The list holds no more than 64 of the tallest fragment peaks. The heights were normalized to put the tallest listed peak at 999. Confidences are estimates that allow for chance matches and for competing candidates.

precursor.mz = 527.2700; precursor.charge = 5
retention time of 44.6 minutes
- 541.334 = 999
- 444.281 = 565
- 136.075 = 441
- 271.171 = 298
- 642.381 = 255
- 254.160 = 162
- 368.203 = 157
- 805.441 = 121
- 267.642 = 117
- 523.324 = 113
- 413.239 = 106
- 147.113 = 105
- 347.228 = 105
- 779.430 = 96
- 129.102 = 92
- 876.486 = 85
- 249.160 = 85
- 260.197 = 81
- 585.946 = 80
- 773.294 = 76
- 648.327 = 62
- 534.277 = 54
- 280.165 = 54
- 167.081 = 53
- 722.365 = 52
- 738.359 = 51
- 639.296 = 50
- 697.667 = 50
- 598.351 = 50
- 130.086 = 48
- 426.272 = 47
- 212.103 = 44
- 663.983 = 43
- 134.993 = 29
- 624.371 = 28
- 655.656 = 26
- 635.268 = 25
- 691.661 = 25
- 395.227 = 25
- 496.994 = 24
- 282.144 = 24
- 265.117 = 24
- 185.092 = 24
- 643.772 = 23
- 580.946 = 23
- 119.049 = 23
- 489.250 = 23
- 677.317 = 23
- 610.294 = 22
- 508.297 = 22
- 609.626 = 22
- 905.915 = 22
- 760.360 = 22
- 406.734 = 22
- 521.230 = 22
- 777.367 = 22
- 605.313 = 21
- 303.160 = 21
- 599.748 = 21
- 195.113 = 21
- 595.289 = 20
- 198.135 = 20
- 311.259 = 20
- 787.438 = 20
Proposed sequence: ASGEGHHLKSKRPNPC[+57.0215]AYTPPSLK
P(correct): 90%
Chemical formula: C114H182N36O34S
Precursor error: -7.7 ppm
Observed mass: 2631.314 Da
Peak assignments:
mz,ion
129.102,y1-18
130.086,y1-17
136.075,imm. Y
147.113,y1
167.081,int PS-18
185.092,int PS
195.113,int PP
212.103,int PN
254.160,int RP
260.197,y2
265.117,int YT
271.171,y5^2
282.144,int PPS
347.228,y3
368.203,int RPN
395.227,int PPSL
426.272,y4-18
444.281,y4
523.324,y5-18
541.334,y5
624.371,y6-18
642.381,y6
787.438,y7-18
805.441,y7
876.486,y8

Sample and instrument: Organism(s): Homo sapiens. Cleavage enzyme: trypsin. Which fragmentation method? HCD.